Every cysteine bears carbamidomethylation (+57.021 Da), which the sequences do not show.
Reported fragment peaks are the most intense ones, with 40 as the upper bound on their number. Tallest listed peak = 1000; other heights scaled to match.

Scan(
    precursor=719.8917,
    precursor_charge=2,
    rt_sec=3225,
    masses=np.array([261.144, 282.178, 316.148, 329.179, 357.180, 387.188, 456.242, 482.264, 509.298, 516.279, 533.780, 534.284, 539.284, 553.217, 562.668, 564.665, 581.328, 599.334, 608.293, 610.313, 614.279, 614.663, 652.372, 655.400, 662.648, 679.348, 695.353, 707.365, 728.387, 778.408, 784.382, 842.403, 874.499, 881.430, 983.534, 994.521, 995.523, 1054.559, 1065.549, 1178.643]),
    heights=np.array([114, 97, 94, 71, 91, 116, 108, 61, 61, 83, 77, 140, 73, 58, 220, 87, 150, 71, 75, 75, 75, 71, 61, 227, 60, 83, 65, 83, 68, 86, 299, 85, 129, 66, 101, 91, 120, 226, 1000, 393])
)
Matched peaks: y2 +IE = 261.144, y6 = 655.400, y10 = 983.534, b4 = 357.180, b5 +V = 456.242, b9 = 784.382, b10 +P = 881.430, b11 +L = 994.521, b12 +A = 1065.549, b13 +L = 1178.643, a4 = 329.179, int PLA = 282.178
Suggested sequence: LGDAVAAGEPLALIE (0.99)
PTMs: none
Formula: C64H107N15O22
Monoisotopic mass: 1437.7715 Da
Precursor mass error: -1.8 ppm
Intensity explained: 50%
Cleavages seen: 7 of 14
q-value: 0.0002
Specificity: one end was not made by the enzyme
Order not fixed by the main ion series: L1-A4, A6-E9, I14-E15

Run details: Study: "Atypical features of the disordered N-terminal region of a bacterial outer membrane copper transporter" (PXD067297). This one is from Caulobacter vibrioides NA1000. Enzymatic digestion was performed using trypsin. Measurements were performed with timsTOF Pro as the instrument.